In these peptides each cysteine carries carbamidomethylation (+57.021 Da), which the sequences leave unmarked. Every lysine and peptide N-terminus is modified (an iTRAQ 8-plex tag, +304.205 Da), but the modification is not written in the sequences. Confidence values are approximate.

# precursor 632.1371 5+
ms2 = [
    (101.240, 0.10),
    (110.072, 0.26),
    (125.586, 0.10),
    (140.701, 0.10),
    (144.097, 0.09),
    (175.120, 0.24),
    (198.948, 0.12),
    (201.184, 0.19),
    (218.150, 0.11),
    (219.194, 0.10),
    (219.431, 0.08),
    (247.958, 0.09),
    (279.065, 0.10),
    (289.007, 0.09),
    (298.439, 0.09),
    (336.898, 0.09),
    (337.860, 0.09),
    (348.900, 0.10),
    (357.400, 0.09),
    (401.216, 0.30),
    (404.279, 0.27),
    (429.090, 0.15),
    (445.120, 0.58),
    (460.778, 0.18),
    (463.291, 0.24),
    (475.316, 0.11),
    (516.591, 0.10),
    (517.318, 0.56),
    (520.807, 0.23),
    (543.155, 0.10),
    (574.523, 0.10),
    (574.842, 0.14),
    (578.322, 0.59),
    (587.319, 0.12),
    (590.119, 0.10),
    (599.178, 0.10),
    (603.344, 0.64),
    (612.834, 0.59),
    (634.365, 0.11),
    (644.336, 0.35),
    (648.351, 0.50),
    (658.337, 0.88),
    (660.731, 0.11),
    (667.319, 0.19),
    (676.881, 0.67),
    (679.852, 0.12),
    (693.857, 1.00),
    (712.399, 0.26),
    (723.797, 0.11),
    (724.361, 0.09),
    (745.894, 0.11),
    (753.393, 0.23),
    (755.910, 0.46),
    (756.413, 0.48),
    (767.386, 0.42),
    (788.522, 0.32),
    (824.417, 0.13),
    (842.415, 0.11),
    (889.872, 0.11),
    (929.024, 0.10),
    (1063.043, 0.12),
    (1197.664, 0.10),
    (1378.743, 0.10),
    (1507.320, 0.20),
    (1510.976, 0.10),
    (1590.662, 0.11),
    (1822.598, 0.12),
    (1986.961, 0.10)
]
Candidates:
1. VASILHDDCAFLSAFGDLSKPER | near certain, 99%
Modified residues: only the fixed ones
Error: -1.4 ppm
Matched intensity: 55%
Bonds covered: 18 of 22
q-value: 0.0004
Source protein: Endoplasmic reticulum resident protein 44 (Erp44, A6KJF6)
Neutral mass: 3155.649 Da
Labelled peaks: {"y1": 175.120, "y3": 401.216, "y5(2+)": 460.778, "y6(2+)": 517.318, "y7(2+)": 574.842, "y8(2+)": 603.344, "y9(2+)": 676.881, "y10(2+)": 712.399, "y11(2+)": 755.910, "b1": 404.279, "b2": 475.316, "b5": 788.522, "b6(2+)": 463.291, "b7(2+)": 520.807, "b8(2+)": 578.322, "b9(2+)": 658.337, "b10(2+)": 693.857, "b11(2+)": 767.386, "b20(2+)": 1378.743, "immonium H": 110.072, "y11(2+)+i": 756.413}

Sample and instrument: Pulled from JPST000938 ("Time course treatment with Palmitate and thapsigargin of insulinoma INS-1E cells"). The specimen is from Rattus rattus. The digest was prepared with trypsin. Measured on LTQ Orbitrap Velos (HCD).